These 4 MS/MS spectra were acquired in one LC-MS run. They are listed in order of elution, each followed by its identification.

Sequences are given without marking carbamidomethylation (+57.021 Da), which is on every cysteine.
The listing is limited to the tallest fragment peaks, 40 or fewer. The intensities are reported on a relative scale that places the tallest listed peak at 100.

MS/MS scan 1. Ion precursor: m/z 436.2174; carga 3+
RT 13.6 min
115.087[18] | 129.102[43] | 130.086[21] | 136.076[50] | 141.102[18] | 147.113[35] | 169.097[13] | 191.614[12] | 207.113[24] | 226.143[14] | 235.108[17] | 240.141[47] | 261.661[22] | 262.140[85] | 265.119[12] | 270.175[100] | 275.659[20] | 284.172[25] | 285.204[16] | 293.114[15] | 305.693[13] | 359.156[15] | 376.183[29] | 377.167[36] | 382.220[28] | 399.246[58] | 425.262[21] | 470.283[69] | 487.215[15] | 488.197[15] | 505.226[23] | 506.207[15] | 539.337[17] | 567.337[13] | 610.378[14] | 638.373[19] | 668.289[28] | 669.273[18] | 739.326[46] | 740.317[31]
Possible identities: {"RKNPAAYEN(deam)DK": "98%"}
Precursor mass error: -0.7 ppm
Measured neutral mass: 1305.630 Da
Matched peaks:
129.102: y1-H2O+
130.086: y1-NH3+
136.076: Y immonium
141.102: internal PA-CO
147.113: y1+
169.097: internal PA
191.614: b3-NH3++
207.113: internal AY-CO
235.108: internal AY
240.141: b4-NH3++
262.140: y2+
265.119: internal YE-CO
275.659: b5-NH3++
284.172: b5++
285.204: b2+
293.114: internal YE
359.156: y3-H2O+
377.167: y3+
382.220: b3-NH3+
399.246: b3+
488.197: y4-H2O+
506.207: y4+
567.337: b5+
610.378: a6+
638.373: b6+
669.273: y5+
740.317: y6+

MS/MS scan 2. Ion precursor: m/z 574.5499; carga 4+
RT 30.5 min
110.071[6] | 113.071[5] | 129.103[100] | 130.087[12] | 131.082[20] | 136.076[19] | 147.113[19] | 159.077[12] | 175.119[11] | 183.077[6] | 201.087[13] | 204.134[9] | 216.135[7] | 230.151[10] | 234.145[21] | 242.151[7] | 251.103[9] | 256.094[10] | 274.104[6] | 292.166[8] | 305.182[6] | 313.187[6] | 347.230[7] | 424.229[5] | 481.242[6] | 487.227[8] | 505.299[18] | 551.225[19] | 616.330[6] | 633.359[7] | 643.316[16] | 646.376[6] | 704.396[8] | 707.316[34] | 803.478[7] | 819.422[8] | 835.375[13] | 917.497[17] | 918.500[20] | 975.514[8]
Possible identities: {"ASDYKSAHKGFKGVDAQGTLSK": "99%"}
Precursor mass error: +2.2 ppm
Measured neutral mass: 2294.170 Da
Matched peaks:
110.071: H immonium
129.103: y1-H2O+
130.087: y1-NH3+
131.082: a2+
136.076: Y immonium
147.113: y1+
159.077: b2+
216.135: y2-H2O+
234.145: y2+
256.094: b3-H2O+
274.104: b3+
347.230: y3+
424.229: internal KSAH
505.299: y5+
616.330: y6-NH3+
633.359: y6+
704.396: y7+
819.422: y8+
918.500: y9+
975.514: y10+

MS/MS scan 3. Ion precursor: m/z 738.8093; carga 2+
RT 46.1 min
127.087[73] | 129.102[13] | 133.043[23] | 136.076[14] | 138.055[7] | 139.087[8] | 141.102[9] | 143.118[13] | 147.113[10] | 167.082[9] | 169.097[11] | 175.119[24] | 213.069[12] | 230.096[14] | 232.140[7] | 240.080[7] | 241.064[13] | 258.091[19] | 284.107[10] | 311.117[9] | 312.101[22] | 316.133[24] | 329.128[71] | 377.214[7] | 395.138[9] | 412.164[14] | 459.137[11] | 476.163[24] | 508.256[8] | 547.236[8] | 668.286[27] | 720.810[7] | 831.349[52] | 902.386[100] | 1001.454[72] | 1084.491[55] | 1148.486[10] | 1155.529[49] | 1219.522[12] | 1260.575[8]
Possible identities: {"CPAM(ox)VAYCMTTR": "99%"}
Precursor mass error: +0.7 ppm
Measured neutral mass: 1475.604 Da
Matched peaks:
133.043: a1+
136.076: Y immonium
141.102: internal PA-CO
169.097: internal PA
175.119: y1+
230.096: a2+
240.080: b2-H2O+
258.091: b2+
311.117: b3-H2O+
316.133: internal PAM(ox)
329.128: b3+
377.214: y3+
395.138: internal AYC
412.164: b4-CH4SO+
476.163: b4+
508.256: y4+
668.286: y5+
831.349: y6+
902.386: y7+
1001.454: y8+
1084.491: y9-CH4SO+
1148.486: y9+
1155.529: y10-CH4SO+
1219.522: y10+

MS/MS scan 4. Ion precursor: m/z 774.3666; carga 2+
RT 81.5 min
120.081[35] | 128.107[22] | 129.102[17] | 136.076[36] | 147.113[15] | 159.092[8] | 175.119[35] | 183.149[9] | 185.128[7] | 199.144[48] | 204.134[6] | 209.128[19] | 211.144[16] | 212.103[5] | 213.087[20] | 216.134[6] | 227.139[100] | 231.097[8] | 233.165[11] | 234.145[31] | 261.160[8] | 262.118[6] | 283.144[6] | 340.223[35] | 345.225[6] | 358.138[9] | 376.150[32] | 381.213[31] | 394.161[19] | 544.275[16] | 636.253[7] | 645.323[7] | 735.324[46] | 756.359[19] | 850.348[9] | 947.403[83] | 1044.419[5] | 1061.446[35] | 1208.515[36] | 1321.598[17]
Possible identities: {"(ac)-LALFNPDVCWDR": "99%"}
Precursor mass error: -3.4 ppm
Measured neutral mass: 1546.719 Da
Matched peaks:
120.081: F immonium
128.107: a1+
159.092: W immonium
175.119: y1+
185.128: internal AL
199.144: a2+
209.128: b2-H2O+
212.103: internal NP
213.087: internal PD
227.139: b2+
233.165: internal LF-CO
261.160: internal LF
262.118: internal FN
340.223: b3+
636.253: y4+
735.324: y5+
850.348: y6+
947.403: y7+
1044.419: y8-NH3+
1061.446: y8+
1208.515: y9+
1321.598: y10+

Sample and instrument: Organism(s): Homo sapiens. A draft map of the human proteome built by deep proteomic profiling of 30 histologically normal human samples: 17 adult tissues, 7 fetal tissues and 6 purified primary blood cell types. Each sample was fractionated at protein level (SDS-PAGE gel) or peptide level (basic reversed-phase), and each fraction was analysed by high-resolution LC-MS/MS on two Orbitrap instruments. The sample: clinical group: histologically normal; time: adult; material: frontal cortex; extract: SDS-PAGE gel protein fractionation; method: gel fractionation, LTQ Orbitrap Elite; fraction: 24. Proteins were proteolysed with trypsin. Spectra were acquired by HCD fragmentation.